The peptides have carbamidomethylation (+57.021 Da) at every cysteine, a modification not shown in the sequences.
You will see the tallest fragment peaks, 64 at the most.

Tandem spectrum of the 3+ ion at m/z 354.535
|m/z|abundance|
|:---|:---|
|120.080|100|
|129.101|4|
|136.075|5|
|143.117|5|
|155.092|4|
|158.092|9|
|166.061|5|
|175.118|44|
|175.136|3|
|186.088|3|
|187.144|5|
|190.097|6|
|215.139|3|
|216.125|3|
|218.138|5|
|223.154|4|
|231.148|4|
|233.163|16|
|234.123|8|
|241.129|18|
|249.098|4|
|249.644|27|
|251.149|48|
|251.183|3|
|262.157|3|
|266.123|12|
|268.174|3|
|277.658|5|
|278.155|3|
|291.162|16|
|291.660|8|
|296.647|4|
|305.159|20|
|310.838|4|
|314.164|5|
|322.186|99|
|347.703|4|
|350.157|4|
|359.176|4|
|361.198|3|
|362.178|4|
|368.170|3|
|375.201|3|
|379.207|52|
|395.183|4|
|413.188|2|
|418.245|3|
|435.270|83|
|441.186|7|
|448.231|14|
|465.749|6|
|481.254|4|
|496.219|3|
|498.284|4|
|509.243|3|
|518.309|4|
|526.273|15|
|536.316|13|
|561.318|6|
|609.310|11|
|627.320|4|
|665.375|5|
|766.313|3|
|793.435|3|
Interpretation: LHQFTLFR (0.99)
Chemical formula: C51H76N14O11
Theoretical neutral mass: 1060.5818 Da
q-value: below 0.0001
Taxon: Caenorhabditis elegans
Precursor neutral mass: 1060.583 Da
Fragment ions: Imm-F = 120.080, y2 = 322.186, y3 = 435.270, b3 = 379.207, b2 = 251.149, y1 = 175.118, y2-NH3 = 305.159, b4 = 526.273, y4 = 536.316, internal-HQ = 266.123, b5-H2O = 609.310, y1-NH3 = 158.092, y7-H2O++ = 465.749, internal-TL-CO = 187.144, y5-H2O = 665.375, y3++ = 218.138, b5++ = 314.164, b5 = 627.320, y4-H2O = 518.309, a2 = 223.154, b3-NH3 = 362.178, internal-TL = 215.139, y3-NH3 = 418.245, b4-NH3 = 509.243, y6-H2O = 793.435, b3-H2O = 361.198, internal-HQF = 413.188

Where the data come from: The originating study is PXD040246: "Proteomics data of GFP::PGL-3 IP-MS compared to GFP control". Taxon: Caenorhabditis elegans. Sample conditions: material: embryos; treatment: heat stress (26 °C); extract: GFP-Trap immunoprecipitation. Proteins were subjected to digestion with trypsin. The peptide ions were fragmented by HCD; the mass spectrometer was Orbitrap Exploris 480.